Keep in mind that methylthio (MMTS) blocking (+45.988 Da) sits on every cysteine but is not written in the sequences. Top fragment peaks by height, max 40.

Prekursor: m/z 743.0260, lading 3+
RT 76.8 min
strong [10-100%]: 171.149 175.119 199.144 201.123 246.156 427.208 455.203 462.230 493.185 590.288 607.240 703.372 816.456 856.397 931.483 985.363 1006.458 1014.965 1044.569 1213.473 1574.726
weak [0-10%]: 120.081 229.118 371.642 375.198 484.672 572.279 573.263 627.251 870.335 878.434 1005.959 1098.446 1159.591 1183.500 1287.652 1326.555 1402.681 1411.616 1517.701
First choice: VVPGYHGDDQDIDLLQSEAR
Est. probability: 99%
Alternative assignments: none found
PTMs: none; Chemical formula: C95H147N27O35; Theoretical neutral mass: 2226.0553 Da; Error: +0.4 ppm; Explained intensity: 73%; Cleavages seen: 16 of 19; From protein: Methylcrotonoyl-CoA carboxylase subunit alpha, mitochondrial (AXG93_3437s1140, A0A176W0T2); Location: 205-224; Species: Marchantia polymorpha; Precursor neutral mass: 2226.056 Da; Cleavage: one end was not made by the enzyme
Annotated peaks:
171.149 → a2
175.119 → y1
199.144 → b2
201.123 → int. DI-CO
229.118 → int. DI
246.156 → y2
375.198 → y3
455.203 → int. PGYH
462.230 → y4
572.279 → y5-H2O
573.263 → y5-NH3
590.288 → y5
627.251 → int. PGYHGD
703.372 → y6
816.456 → y7
856.397 → y15^2+
931.483 → y8
1005.959 → y18-H2O^2+
1006.458 → y18-NH3^2+
1014.965 → y18^2+
1044.569 → y9
1159.591 → y10
1183.500 → b11
1287.652 → y11
1402.681 → y12
1411.616 → b13
1517.701 → y13
1574.726 → y14

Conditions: The biological source of the sample is Marchantia polymorpha. The digestion used trypsin. Spectra were recorded on Orbitrap Exploris 480 using HCD fragmentation.